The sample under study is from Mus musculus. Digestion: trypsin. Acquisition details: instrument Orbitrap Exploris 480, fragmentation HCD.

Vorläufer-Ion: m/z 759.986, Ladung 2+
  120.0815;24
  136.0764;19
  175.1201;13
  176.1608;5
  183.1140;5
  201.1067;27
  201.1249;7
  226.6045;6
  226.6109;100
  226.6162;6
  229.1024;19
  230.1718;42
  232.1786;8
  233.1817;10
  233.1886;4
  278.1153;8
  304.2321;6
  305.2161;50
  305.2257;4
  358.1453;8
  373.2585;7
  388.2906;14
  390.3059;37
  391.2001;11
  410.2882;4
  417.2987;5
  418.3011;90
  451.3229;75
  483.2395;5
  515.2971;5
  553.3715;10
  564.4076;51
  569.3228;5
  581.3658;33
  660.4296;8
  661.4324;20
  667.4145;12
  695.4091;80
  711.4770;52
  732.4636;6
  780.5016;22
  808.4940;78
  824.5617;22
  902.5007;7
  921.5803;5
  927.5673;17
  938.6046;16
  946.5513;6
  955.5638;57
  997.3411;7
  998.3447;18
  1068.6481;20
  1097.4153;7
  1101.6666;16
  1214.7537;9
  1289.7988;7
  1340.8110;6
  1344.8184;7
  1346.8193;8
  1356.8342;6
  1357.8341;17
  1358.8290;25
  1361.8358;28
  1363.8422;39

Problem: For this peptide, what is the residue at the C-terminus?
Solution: That is lysine (K).

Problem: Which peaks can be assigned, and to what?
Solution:
- y1+, 451.3229
- y2+, 564.4076
- y3+, 711.4770
- y4+, 824.5617
- y5+, 938.6046
- y6+, 1101.6666
- b1+, 418.3011
- b2+, 581.3658
- b3+, 695.4091
- b4+, 808.4940
- b5+, 955.5638
- b6+, 1068.6481
- y5-NH3+, 921.5803
- a1+, 390.3059
- a2+, 553.3715
- a3+, 667.4145
- a4+, 780.5016
- a5+, 927.5673
- internal YN, 278.1153
- internal YNL, 391.2001
- imm. F, 120.0815
- imm. Y, 136.0764
- cleaved tag, 305.2161

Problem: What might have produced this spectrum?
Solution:
* [TMTpro]-LYNLFLK[TMTpro]	99%